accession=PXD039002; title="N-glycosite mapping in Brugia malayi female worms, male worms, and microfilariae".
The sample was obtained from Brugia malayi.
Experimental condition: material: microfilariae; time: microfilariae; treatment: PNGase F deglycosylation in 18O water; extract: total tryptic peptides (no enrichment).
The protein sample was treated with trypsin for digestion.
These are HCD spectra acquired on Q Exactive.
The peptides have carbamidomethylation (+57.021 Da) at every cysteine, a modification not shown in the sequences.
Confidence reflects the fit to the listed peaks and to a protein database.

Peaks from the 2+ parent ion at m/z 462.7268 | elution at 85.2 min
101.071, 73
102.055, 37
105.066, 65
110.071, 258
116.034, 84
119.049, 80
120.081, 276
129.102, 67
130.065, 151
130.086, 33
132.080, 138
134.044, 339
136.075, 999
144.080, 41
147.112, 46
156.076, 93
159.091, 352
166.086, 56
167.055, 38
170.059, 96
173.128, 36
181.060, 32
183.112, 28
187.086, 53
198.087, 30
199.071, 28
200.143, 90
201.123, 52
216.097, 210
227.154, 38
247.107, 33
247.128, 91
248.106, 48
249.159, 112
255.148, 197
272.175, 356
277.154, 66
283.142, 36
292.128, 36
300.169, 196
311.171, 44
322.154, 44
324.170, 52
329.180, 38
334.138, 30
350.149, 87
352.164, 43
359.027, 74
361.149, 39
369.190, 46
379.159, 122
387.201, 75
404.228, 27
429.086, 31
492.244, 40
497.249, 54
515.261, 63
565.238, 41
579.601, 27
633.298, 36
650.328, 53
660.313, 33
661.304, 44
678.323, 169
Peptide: WLSQYLD, probability 70%; or WLSQYID, probability 30%
Assignments for the leading candidate:
101.071, 73 = immonium Q
102.055, 37 = ?
105.066, 65 = ?
110.071, 258 = ?
116.034, 84 = y1-H2O
119.049, 80 = ?
120.081, 276 = ?
129.102, 67 = ?
130.065, 151 = ?
130.086, 33 = ?
132.080, 138 = ?
134.044, 339 = y1
136.075, 999 = immonium Y
144.080, 41 = ?
147.112, 46 = ?
156.076, 93 = ?
159.091, 352 = immonium W
166.086, 56 = ?
167.055, 38 = ?
170.059, 96 = ?
173.128, 36 = int LS-CO
181.060, 32 = ?
183.112, 28 = int LS-H2O
187.086, 53 = ?
198.087, 30 = int SQ-H2O
199.071, 28 = ?
200.143, 90 = ?
201.123, 52 = int LS
216.097, 210 = int SQ
227.154, 38 = ?
247.107, 33 = ?
247.128, 91 = y2
248.106, 48 = ?
249.159, 112 = int YL-CO
255.148, 197 = ?
272.175, 356 = a2
277.154, 66 = int YL
283.142, 36 = ?
292.128, 36 = int QY
300.169, 196 = b2
311.171, 44 = int LSQ-H2O
322.154, 44 = ?
324.170, 52 = ?
329.180, 38 = int LSQ
334.138, 30 = ?
350.149, 87 = ?
352.164, 43 = ?
359.027, 74 = ?
361.149, 39 = int SQY-H2O
369.190, 46 = b3-H2O
379.159, 122 = int SQY
387.201, 75 = b3
404.228, 27 = ?
429.086, 31 = ?
492.244, 40 = int LSQY
497.249, 54 = b4-H2O
515.261, 63 = b4
565.238, 41 = ?
579.601, 27 = ?
633.298, 36 = ?
650.328, 53 = a5
660.313, 33 = b5-H2O
661.304, 44 = ?
678.323, 169 = b5